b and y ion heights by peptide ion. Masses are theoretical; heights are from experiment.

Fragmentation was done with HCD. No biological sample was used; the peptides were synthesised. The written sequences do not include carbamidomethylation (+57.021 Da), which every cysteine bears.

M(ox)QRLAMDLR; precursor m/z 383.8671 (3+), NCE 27
175.119 / 12 "y1"
216.605 / 7 "b3(2+)"
267.639 / 3 "y4(2+)"
273.147 / 4 "b4(2+)"
288.203 / 100 "y2"
308.665 / 3 "b5(2+)"
374.186 / 3 "b6(2+)"
403.230 / 37 "y3"
432.202 / 9 "b3"
437.750 / 7 "y7(2+)"
501.779 / 10 "y8(2+)"
534.270 / 29 "y4"
545.286 / 5 "b4"
605.308 / 12 "y5"
616.324 / 9 "b5"
718.392 / 3 "y6"

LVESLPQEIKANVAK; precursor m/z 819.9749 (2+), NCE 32
147.113 / 6 "y1"
213.160 / 32 "b2"
218.150 / 6 "y2"
317.218 / 1 "y3"
342.202 / 9 "b3"
429.234 / 14 "b4"
431.261 / 1 "y4"
502.298 / 9 "y5"
542.318 / 3 "b5"
549.319 / 36 "y10(2+)"
605.861 / 4 "y11(2+)"
630.393 / 11 "y6"
649.377 / 6 "y12(2+)"
713.899 / 4 "y13(2+)"
743.477 / 6 "y7"
763.433 / 1 "y14(2+)"
872.520 / 7 "y8"
1000.579 / 4 "y9"
1097.631 / 100 "y10"
1210.715 / 5 "y11"
1297.747 / 7 "y12"
1426.790 / 10 "y13"

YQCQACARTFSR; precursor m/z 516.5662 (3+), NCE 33
175.119 / 3 "y1"
292.129 / 9 "b2"
369.206 / 2 "y6(2+)"
449.222 / 4 "y7(2+)"
452.160 / 1 "b3"
484.740 / 12 "y8(2+)"
510.267 / 2 "y4"
548.769 / 16 "y9(2+)"
628.785 / 100 "y10(2+)"
692.814 / 18 "y11(2+)"